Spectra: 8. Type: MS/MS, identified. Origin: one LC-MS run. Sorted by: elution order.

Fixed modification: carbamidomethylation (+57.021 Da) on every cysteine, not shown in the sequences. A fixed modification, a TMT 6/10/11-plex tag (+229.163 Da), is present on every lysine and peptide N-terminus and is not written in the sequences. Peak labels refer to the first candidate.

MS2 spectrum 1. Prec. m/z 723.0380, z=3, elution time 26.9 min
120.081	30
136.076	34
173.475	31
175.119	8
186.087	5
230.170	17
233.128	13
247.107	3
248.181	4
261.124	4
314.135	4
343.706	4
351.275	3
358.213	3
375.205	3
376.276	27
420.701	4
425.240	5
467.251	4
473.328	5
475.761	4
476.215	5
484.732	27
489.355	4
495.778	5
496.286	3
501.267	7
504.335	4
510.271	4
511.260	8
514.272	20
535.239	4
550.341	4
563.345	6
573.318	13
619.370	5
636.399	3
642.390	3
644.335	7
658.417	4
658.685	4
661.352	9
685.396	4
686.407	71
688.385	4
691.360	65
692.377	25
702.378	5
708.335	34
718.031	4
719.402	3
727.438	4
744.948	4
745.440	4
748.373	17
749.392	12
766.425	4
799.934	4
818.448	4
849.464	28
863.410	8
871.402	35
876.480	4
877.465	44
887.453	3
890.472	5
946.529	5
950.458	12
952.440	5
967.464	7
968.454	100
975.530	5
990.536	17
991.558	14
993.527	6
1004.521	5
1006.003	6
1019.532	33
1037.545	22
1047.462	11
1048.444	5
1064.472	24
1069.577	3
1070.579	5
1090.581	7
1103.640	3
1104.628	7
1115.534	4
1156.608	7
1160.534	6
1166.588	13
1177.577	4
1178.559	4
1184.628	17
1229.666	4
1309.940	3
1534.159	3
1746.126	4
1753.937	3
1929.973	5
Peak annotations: [(175.119, "y1 +R"), (514.272, "y5"), (661.352, "y6 +F"), (748.373, "y7 +S"), (863.410, "y8 +D"), (1064.472, "y10 +NS"), (1177.577, "y11 +L"), (563.345, "b3 +YLG"), (692.377, "b4 +E"), (749.392, "b5 +G"), (877.465, "b6 +Q"), (990.536, "b7 +L"), (1103.640, "b8 +L"), (1047.462, "y10-NH3"), (1160.534, "y11-NH3"), (849.464, "a6"), (120.081, "imm F"), (136.076, "imm Y"), (230.170, "whole tag")]
Candidate: YLGEGQLLNSDSFPGNAR (0.99)
Mods: only the fixed ones
Elemental formula: C92[13C]4H148N25[15N]O31
Monoisotopic mass: 2166.0908 Da

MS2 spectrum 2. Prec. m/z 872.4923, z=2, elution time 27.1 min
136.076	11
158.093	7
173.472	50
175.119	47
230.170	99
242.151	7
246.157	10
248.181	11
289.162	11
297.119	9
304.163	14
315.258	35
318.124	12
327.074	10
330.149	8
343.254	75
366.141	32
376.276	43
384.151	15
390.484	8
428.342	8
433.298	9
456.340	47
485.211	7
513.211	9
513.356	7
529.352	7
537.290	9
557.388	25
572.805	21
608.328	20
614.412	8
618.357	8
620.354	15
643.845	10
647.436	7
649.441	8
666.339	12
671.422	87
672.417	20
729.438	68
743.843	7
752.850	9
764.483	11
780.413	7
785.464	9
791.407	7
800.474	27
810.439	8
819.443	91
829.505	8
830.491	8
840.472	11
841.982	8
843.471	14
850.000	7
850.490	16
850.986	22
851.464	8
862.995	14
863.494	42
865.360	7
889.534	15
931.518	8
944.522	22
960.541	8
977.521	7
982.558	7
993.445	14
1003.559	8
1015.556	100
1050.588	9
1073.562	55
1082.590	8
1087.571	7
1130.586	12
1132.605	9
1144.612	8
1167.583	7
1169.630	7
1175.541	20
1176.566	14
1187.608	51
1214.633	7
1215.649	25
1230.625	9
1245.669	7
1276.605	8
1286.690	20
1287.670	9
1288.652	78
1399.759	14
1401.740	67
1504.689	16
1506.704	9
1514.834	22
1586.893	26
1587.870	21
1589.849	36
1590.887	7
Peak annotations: [(175.119, "y1 +R"), (246.157, "y2 +A"), (529.352, "y5 +ALV"), (671.422, "y7 +AA"), (843.471, "y9 +GD"), (944.522, "y10 +T"), (1015.556, "y11 +A"), (1130.586, "y12 +D"), (1187.608, "y13 +G"), (1288.652, "y14 +T"), (1401.740, "y15 +L"), (343.254, "b1 +L"), (456.340, "b2 +L"), (557.388, "b3 +T"), (614.412, "b4 +G"), (729.438, "b5 +D"), (800.474, "b6 +A"), (1073.562, "b9 +TGD"), (1144.612, "b10 +A"), (1215.649, "b11 +A"), (1286.690, "b12 +A"), (1399.759, "b13 +L"), (158.093, "y1-NH3"), (315.258, "a1"), (428.342, "a2"), (863.494, "p-H2O++"), (230.170, "whole tag")]
Candidate: LLTGDATGDAAALVAR (0.99)
Mods: only the fixed ones
Elemental formula: C72[13C]4H131N20[15N]O25
Monoisotopic mass: 1742.9730 Da

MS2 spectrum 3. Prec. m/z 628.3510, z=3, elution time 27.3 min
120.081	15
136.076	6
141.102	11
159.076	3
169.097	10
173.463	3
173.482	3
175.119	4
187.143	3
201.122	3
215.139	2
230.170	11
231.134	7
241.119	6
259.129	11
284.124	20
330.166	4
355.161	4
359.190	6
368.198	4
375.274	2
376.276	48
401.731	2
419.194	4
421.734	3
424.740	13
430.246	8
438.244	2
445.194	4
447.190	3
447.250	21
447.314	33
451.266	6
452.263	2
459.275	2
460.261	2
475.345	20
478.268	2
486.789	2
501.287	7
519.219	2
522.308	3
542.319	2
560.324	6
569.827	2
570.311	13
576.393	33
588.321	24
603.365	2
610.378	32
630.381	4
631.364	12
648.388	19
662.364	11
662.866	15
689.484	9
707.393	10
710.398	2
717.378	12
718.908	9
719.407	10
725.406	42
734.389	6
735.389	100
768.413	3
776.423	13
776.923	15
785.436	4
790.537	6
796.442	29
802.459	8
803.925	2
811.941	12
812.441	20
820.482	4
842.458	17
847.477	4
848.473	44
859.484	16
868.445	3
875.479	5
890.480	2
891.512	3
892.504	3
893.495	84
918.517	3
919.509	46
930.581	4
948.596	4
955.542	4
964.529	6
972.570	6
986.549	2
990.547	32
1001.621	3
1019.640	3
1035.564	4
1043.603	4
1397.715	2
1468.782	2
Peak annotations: [(376.276, "y1 +K"), (447.314, "y2 +A"), (610.378, "y3 +Y"), (725.406, "y4 +D"), (796.442, "y5 +A"), (893.495, "y6 +P"), (447.250, "y6++"), (964.529, "y7 +A"), (1035.564, "y8 +A"), (430.246, "b2 +EA"), (501.287, "b3 +A"), (588.321, "b4 +S"), (735.389, "b5 +F"), (848.473, "b6 +L"), (919.509, "b7 +A"), (990.547, "b8 +A"), (707.393, "y4-H2O"), (875.479, "y6-H2O"), (438.244, "y6-H2O++"), (570.311, "b4-H2O"), (717.378, "b5-H2O"), (560.324, "a4"), (820.482, "a6"), (891.512, "a7"), (141.102, "internal-AP-CO"), (159.076, "internal-AS"), (169.097, "internal-AP"), (284.124, "internal-PAD"), (355.161, "internal-APAD"), (447.190, "internal-PADY"), (120.081, "imm F"), (136.076, "imm Y"), (230.170, "whole tag")]
Candidate: EAASFLAAPADYAK (0.99)
Mods: only the fixed ones
Elemental formula: C81[13C]8H137N17[15N]2O25
Monoisotopic mass: 1882.0242 Da

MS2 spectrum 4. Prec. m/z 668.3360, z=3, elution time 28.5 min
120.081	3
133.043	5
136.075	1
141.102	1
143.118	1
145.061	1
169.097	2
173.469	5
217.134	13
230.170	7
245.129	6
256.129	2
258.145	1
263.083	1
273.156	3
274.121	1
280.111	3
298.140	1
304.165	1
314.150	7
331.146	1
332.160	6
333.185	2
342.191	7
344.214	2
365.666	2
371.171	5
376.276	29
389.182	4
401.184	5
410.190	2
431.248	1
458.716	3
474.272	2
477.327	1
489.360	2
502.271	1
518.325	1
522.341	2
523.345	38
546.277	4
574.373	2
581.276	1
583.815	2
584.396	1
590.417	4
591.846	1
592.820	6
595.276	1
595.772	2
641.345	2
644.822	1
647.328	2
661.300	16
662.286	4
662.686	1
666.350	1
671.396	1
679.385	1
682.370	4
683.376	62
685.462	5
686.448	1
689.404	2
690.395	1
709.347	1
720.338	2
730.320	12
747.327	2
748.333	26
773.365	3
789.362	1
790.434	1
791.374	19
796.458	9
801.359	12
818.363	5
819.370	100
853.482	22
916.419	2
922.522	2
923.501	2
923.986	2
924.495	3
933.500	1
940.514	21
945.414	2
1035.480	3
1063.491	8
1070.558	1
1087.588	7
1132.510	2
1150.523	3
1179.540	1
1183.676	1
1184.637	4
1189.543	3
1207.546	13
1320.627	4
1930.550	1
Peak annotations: [(376.276, "y1 +K"), (523.345, "y2 +F"), (683.376, "y3 +C"), (342.191, "y3++"), (796.458, "y4 +L"), (853.482, "y5 +G"), (940.514, "y6 +S"), (1087.588, "y7 +F"), (1184.637, "y8 +P"), (592.820, "y8++"), (344.214, "b1 +N"), (431.248, "b2 +S"), (546.277, "b3 +D"), (661.300, "b4 +D"), (748.333, "b5 +S"), (819.370, "b6 +A"), (916.419, "b7 +P"), (1063.491, "b8 +F"), (1150.523, "b9 +S"), (1207.546, "b10 +G"), (1320.627, "b11 +L"), (666.350, "y3-NH3"), (1070.558, "y7-NH3"), (583.815, "y8-H2O++"), (730.320, "b5-H2O"), (801.359, "b6-H2O"), (1132.510, "b9-H2O"), (1189.543, "b10-H2O"), (720.338, "a5"), (791.374, "a6"), (141.102, "internal-AP-CO"), (145.061, "internal-SG"), (169.097, "internal-AP"), (217.134, "internal-PF-CO"), (245.129, "internal-PF"), (256.129, "internal-SAP"), (258.145, "internal-SGL"), (274.121, "internal-LC"), (314.150, "internal-PFS-H2O"), (331.146, "internal-GLC"), (332.160, "internal-PFS"), (389.182, "internal-PFSG"), (502.271, "internal-PFSGL"), (120.081, "imm F"), (133.043, "imm C(cam)"), (230.170, "whole tag")]
Candidate: NSDDSAPFSGLCFK (0.99)
Mods: only the fixed ones
Elemental formula: C82[13C]8H137N19[15N]2O28S
Monoisotopic mass: 2001.9872 Da

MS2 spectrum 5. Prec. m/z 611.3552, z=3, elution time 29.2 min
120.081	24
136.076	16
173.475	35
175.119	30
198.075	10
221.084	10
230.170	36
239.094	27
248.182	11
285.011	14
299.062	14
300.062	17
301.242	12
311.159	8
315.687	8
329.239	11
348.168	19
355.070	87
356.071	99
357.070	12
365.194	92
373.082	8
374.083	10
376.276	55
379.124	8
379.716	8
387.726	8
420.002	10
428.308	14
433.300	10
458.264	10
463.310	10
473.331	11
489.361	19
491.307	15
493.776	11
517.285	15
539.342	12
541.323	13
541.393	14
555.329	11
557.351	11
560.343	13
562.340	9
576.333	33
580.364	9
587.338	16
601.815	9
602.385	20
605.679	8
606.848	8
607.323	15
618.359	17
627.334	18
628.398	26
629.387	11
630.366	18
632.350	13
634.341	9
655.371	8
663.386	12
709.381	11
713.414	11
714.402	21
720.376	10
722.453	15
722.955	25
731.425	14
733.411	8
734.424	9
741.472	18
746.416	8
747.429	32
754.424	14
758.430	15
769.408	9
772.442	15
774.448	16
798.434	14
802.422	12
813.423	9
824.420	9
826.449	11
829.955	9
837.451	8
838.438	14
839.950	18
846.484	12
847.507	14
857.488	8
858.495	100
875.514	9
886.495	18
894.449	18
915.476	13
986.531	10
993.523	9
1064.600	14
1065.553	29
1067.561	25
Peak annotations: [(376.276, "y1 +K"), (491.307, "y2 +D"), (562.340, "y3 +A"), (663.386, "y4 +T"), (734.424, "y5 +A"), (847.507, "y6 +L"), (517.285, "b3 +ATD"), (630.366, "b4 +I"), (758.430, "b5 +Q"), (886.495, "b6 +Q"), (858.495, "a6"), (605.679, "p-NH3+++"), (230.170, "whole tag")]
Candidate: ATDIQQVLATADK (0.90)
Mods: only the fixed ones
Elemental formula: C74[13C]8H140N18[15N]2O26
Monoisotopic mass: 1831.0457 Da

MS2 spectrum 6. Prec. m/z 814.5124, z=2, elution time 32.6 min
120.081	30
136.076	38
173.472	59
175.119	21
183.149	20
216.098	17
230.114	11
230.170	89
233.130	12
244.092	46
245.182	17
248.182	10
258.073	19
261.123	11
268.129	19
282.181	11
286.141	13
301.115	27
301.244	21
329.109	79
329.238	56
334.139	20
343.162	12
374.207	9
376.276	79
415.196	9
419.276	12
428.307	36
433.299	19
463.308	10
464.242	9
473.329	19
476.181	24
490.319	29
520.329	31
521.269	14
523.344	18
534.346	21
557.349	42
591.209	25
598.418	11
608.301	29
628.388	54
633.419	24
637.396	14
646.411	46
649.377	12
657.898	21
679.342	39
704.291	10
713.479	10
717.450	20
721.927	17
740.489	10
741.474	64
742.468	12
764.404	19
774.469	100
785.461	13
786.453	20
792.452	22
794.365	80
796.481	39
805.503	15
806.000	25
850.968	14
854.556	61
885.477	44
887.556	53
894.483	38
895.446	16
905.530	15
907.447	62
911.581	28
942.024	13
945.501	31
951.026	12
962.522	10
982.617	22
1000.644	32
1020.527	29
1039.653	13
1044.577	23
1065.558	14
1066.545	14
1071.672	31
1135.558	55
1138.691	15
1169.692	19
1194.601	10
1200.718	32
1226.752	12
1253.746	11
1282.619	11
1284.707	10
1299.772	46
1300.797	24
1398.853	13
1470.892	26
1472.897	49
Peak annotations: [(376.276, "y1 +K"), (490.319, "y2 +N"), (646.411, "y4 +GV"), (717.450, "y5 +A"), (774.469, "y6 +G"), (887.556, "y7 +L"), (1000.644, "y8 +L"), (1071.672, "y9 +A"), (1200.718, "y10 +E"), (1299.772, "y11 +V"), (329.238, "b1 +V"), (428.307, "b2 +V"), (557.349, "b3 +E"), (628.388, "b4 +A"), (741.474, "b5 +L"), (854.556, "b6 +L"), (911.581, "b7 +G"), (982.617, "b8 +A"), (1039.653, "b9 +G"), (1138.691, "b10 +V"), (301.244, "a1"), (713.479, "a5"), (805.503, "p-H2O++"), (806.000, "p-NH3++"), (230.170, "whole tag")]
Candidate: VVEALLGAGVNK (0.99)
Mods: only the fixed ones
Elemental formula: C68[13C]8H132N16[15N]2O20
Monoisotopic mass: 1627.0074 Da

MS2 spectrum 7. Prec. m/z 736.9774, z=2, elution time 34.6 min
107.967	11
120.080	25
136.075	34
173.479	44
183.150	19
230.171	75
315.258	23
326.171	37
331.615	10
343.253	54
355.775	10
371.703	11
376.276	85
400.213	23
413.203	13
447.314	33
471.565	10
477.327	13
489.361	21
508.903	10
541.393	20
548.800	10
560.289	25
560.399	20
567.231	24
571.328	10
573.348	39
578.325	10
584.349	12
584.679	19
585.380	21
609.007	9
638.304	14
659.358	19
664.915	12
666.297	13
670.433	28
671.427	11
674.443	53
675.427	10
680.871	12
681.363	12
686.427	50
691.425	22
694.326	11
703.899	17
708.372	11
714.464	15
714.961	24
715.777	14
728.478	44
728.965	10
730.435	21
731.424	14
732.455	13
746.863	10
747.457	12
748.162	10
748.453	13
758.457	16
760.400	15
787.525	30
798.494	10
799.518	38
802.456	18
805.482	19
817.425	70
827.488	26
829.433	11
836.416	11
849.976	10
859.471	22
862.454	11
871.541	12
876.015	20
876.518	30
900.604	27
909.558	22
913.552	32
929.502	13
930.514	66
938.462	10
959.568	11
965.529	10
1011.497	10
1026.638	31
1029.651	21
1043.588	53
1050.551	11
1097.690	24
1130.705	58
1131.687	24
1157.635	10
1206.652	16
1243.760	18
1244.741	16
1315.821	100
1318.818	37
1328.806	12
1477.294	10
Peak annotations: [(376.276, "y1 +K"), (447.314, "y2 +A"), (560.399, "y3 +L"), (674.443, "y4 +N"), (787.525, "y5 +I"), (900.604, "y6 +L"), (1029.651, "y7 +E"), (1130.705, "y8 +T"), (343.253, "b1 +L"), (573.348, "b3 +TE"), (686.427, "b4 +L"), (799.518, "b5 +I"), (913.552, "b6 +N"), (1026.638, "b7 +L"), (1097.690, "b8 +A"), (315.258, "a1"), (230.171, "whole tag")]
Candidate: LTELINLAK (0.99)
Mods: only the fixed ones
Elemental formula: C62[13C]8H123N13[15N]2O18
Monoisotopic mass: 1471.9380 Da

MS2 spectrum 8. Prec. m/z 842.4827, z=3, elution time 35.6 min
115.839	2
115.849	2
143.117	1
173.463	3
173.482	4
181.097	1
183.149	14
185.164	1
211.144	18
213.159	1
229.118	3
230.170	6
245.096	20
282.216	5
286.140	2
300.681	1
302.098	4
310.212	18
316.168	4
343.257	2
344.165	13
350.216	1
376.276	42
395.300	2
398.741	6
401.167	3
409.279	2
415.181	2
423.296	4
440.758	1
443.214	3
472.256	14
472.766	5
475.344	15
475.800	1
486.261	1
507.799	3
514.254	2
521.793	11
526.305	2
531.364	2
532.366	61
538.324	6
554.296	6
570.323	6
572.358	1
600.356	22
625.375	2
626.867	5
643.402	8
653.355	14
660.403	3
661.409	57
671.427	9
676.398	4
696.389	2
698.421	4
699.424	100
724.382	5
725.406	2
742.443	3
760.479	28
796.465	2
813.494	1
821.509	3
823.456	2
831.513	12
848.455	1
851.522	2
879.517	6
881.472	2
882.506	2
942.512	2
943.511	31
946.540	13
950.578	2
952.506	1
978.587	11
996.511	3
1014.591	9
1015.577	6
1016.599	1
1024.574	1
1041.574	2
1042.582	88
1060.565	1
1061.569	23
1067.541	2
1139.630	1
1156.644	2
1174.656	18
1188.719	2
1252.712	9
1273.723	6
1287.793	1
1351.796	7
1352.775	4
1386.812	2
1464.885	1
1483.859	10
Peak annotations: [(376.276, "y1 +K"), (475.344, "y2 +V"), (532.366, "y3 +G"), (661.409, "y4 +E"), (760.479, "y5 +V"), (831.513, "y6 +A"), (946.540, "y7 +D"), (1061.569, "y8 +D"), (1174.656, "y9 +L"), (1273.723, "y10 +V"), (1386.812, "y11 +L"), (1483.859, "y12 +P"), (343.257, "b1 +I"), (600.356, "b3 +EQ"), (699.424, "b4 +V"), (943.511, "b6 +PM[+15.9949]"), (1042.582, "b7 +V"), (1139.630, "b8 +P"), (1252.712, "b9 +L"), (1351.796, "b10 +V"), (1464.885, "b11 +L"), (643.402, "y4-H2O"), (1156.644, "y9-H2O"), (879.517, "b6-CH4SO"), (978.587, "b7-CH4SO"), (1024.574, "b7-H2O"), (1188.719, "b9-CH4SO"), (1287.793, "b10-CH4SO"), (572.358, "a3"), (671.427, "a4"), (1014.591, "a7"), (183.149, "internal-PL-CO"), (185.164, "internal-LV-CO"), (211.144, "internal-PL"), (213.159, "internal-LV"), (229.118, "internal-LD"), (245.096, "internal-PM[+15.9949]"), (286.140, "internal-DAV"), (302.098, "internal-DDA"), (310.212, "internal-VPL"), (344.165, "internal-VPM[+15.9949]"), (401.167, "internal-DDAV"), (409.279, "internal-VPLV"), (415.181, "internal-LDDA"), (423.296, "internal-PLVL"), (443.214, "internal-VLDD"), (538.324, "internal-PLVLD"), (653.355, "internal-PLVLDD"), (230.170, "whole tag")]
Candidate: IEQVPM[+15.9949]VPLVLDDAVEGVK (0.99)
Mods: oxidation on M6
Elemental formula: C108[13C]8H195N23[15N]2O34S
Monoisotopic mass: 2524.4228 Da

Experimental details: This sample is of Chlamydomonas reinhardtii origin. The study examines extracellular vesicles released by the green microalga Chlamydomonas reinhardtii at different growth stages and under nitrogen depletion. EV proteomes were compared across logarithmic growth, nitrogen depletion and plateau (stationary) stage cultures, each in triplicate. Sample conditions: material: extracellular vesicles from culture medium. Proteolytic enzyme: trypsin. Mass spectrometer Orbitrap Fusion, fragmentation HCD.